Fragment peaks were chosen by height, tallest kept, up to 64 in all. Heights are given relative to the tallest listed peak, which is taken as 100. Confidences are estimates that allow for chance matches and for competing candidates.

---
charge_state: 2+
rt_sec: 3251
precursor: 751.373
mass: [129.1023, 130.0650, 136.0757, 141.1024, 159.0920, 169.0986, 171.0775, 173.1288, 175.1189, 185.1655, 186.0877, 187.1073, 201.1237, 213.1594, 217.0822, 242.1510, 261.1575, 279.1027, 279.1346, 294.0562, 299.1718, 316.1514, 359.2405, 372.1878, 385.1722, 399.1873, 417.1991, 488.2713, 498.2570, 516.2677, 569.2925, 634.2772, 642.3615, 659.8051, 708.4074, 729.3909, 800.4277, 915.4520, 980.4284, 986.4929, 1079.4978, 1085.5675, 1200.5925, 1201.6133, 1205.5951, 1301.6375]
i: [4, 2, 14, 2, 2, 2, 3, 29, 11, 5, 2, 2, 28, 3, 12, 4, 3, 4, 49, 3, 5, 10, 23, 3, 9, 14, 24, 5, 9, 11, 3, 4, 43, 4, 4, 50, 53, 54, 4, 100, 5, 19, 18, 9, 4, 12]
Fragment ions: 175.1189 [y1 +R], 359.2405 [y3 +AL], 642.3615 [y6 +PAD], 729.3909 [y7 +S], 800.4277 [y8 +A], 915.4520 [y9 +D], 986.4929 [y10 +A], 1085.5675 [y11 +V], 1200.5925 [y12 +D], 1301.6375 [y13 +T], 201.1237 [b2 +SL], 417.1991 [b4 +TD], 516.2677 [b5 +V], 399.1873 [b4-H2O], 498.2570 [b5-H2O], 569.2925 [b6-H2O], 173.1288 [a2], 488.2713 [a5], 141.1024 [internal-PA-CO], 169.0986 [internal-PA], 217.0822 [internal-TD], 316.1514 [internal-TDV]
What it could be:
1. SLTDVADASPADALR (90%)
Modifications: none; Formula: C62H104N18O25; Intensity explained: 78%; Bonds covered: 10 of 14; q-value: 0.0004; Precursor neutral mass: 1500.731 Da; Order not fixed by the main ion series: S1-L2, P10-D12, A13-L14

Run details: The protease here was trypsin. Data were collected with HCD fragmentation on Q Exactive.